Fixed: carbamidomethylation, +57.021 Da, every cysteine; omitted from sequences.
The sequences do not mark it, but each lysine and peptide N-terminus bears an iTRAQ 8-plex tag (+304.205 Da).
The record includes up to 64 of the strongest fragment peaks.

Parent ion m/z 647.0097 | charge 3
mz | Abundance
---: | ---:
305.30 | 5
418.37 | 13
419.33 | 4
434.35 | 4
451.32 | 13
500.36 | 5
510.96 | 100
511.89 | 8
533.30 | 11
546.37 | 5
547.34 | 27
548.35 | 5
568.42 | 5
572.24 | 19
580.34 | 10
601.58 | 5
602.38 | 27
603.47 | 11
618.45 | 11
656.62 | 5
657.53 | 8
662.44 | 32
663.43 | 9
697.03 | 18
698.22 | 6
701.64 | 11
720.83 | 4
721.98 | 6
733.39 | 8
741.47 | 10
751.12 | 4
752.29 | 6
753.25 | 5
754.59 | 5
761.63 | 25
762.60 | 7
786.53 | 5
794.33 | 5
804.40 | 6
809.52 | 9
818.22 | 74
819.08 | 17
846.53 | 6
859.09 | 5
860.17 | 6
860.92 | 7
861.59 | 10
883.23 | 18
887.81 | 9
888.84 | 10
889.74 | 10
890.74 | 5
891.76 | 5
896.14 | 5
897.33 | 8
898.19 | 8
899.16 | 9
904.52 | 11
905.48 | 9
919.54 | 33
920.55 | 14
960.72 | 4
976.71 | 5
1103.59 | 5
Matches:
  LEDAADVYRGLQER: 99%
Modifications: only the fixed ones | Theoretical neutral mass: 1938.0114 Da | Precursor error: -2.1 ppm | Explained intensity: 61% | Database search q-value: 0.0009 | Source protein: N(alpha)-acetyltransferase 15, NatA auxiliary subunit (Naa15, D3ZD89) | Neutral mass: 1938.007 Da | Residues whose order the peaks leave open: V7-R9, G10-L11
Peak identities:
418.37 → b1
419.33 → b1 M+1
510.96 → y8^2+
547.34 → b2
548.35 → b2 M+1
568.42 → y9^2+
602.38 → y5
603.47 → y5 M+1
662.44 → b3
663.43 → b3 M+1
697.03 → y12^2+
733.39 → b4
741.47 → y6-NH3
754.59 → b11^2+
761.63 → y13^2+
786.53 → b5-H2O
804.40 → b5
809.52 → b12-H2O^2+
818.22 → b12^2+
883.23 → b13^2+
904.52 → y7-NH3
919.54 → b6
920.55 → b6 M+1

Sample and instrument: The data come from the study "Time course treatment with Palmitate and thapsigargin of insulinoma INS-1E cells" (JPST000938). The sample comes from Rattus rattus. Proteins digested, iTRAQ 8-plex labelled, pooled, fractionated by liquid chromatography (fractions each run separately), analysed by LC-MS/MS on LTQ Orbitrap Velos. Conditions of this sample: material: INS-1E insulinoma cells; strain: INS-1E. The proteins underwent trypsin digestion. MS2 spectra: CID, acquired on LTQ Orbitrap Velos. Low-resolution MS/MS; allow 0.5 m/z on fragment masses.